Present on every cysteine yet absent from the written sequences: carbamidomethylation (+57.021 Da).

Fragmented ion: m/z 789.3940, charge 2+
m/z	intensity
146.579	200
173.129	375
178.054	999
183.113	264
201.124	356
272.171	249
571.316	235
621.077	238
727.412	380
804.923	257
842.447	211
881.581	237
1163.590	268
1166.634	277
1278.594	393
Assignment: VTVDTGYN[+0.9840]GVAEVPR
Match probability: 0.99
Chemical formula: C68H108N18O25; Theoretical neutral mass: 1576.7733 Da; Precursor error: +0.1 ppm; Cleavages seen: 7 of 14; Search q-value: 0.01; Protein: S1 motif domain-containing protein (CHLRE_10g432200v5, A8IB56)
Assignments: 1278.594 y12 | 727.412 y7 | 173.129 a2 | 201.124 b2 | 1163.590 y11 | 183.113 b2-H2O | 272.171 y2 | 571.316 y5 | 842.447 y8

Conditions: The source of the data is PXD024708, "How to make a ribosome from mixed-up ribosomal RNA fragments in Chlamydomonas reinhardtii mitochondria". Derived from Chlamydomonas reinhardtii. The digestion used trypsin. Acquisition instrument: Q Exactive.